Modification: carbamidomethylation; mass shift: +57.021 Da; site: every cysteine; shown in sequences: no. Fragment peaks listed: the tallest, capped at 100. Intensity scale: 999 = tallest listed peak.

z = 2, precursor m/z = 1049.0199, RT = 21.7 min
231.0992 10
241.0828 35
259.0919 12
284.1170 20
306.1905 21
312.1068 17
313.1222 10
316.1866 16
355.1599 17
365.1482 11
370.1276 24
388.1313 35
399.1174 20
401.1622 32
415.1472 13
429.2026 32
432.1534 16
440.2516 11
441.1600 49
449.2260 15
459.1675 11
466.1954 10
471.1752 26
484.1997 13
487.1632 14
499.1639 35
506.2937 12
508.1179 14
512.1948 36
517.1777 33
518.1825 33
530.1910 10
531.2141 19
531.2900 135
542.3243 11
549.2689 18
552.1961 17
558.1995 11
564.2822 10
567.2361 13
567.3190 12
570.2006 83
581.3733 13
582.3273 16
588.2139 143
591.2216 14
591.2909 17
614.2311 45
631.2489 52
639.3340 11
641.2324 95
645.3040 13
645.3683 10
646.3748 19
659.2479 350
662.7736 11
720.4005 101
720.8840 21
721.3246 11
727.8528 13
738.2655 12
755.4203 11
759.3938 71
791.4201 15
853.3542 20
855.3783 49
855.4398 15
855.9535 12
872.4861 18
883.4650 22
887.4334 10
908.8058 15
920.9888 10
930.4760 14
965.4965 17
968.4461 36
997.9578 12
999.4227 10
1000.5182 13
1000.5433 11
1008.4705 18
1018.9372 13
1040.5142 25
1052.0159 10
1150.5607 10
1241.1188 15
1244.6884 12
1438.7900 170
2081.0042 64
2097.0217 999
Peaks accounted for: {"y4": 531.29, "y6 +DI": 759.39, "y7 +I": 872.49, "y8 +Q": 1000.54, "y12": 1438.79, "y13++ +A": 755.42, "b2 +EE": 259.09, "b3 +E": 388.13, "b4 +E": 517.18, "b5 +A": 588.21, "b6 +A": 659.25, "b8 +PV": 855.38, "b9 +L": 968.45, "b2-H2O": 241.08, "b3-H2O": 370.13, "b4-H2O": 499.16, "b5-H2O": 570.20, "b6-H2O": 641.23, "a2": 231.10, "precursor-NH3++": 1040.51, "precursor": 2097.02}
Plausible peptides:
1) EEEEAAPVLEQIDINELR [0.99]
PTMs: none
Molecular formula: C89H145N23O35
Monoisotopic mass: 2096.0273 Da
Intensity explained: 65%
Cleavages seen: 11 of 17
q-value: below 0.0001
Order not fixed by the main ion series: P7-V8, D13-I14, N15-R18

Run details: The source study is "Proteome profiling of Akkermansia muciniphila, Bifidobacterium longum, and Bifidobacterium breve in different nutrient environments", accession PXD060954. Origin (species): Akkermansia muciniphila ATCC BAA-835. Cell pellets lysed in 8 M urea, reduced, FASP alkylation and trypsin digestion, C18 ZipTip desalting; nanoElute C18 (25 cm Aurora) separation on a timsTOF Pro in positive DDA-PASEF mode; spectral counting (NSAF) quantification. The sample: strain: ATCC BAA-835; treatment: monoculture; medium: BHI base medium; material: cell pellet; time: 24 h. The peptides result from digestion with trypsin. The mass spectrometer used for acquisition was timsTOF Pro.